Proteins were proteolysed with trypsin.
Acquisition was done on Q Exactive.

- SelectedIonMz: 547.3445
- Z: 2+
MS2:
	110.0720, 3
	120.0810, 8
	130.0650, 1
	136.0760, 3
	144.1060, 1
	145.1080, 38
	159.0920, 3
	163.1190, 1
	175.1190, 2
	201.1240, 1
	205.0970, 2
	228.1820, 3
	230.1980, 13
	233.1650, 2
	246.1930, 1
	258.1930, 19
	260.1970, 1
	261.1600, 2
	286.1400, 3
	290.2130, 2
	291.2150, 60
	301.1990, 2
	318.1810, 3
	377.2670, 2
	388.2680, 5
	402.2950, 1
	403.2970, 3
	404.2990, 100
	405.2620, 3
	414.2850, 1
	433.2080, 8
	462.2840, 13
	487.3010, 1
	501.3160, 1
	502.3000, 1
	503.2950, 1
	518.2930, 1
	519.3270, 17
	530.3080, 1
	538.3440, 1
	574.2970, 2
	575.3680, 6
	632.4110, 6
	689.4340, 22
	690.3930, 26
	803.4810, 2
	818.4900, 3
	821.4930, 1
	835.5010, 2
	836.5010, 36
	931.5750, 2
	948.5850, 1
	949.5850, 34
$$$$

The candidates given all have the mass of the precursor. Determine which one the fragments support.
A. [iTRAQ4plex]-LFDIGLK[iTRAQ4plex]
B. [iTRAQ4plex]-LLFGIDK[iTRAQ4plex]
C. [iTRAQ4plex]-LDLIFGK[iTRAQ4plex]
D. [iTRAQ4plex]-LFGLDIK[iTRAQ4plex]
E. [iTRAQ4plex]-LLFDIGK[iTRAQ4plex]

D, [iTRAQ4plex]-LFGLDIK[iTRAQ4plex]. Per candidate, the matched b and y ions number 8 for A, 6 for B, 4 for C, 12 for D and 4 for E.

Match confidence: 98%
Peak identities: imm. F (120.0810); intact tag (145.1080); FG internal (205.0970); a1 (230.1980); b1 (258.1930); GLD internal (286.1400); y1 (291.2150); FGL internal (318.1810); a2 (377.2670); y2 (404.2990); b2 (405.2620); FGLD internal (433.2080); b3 (462.2840); y3-H2O (501.3160); y3-NH3 (502.3000); y3 (519.3270); p-H2O²⁺ (538.3440); b4 (575.3680); y4 (632.4110); y5 (689.4340); b5 (690.3930); b6 (803.4810); y6-H2O (818.4900); y6 (836.5010)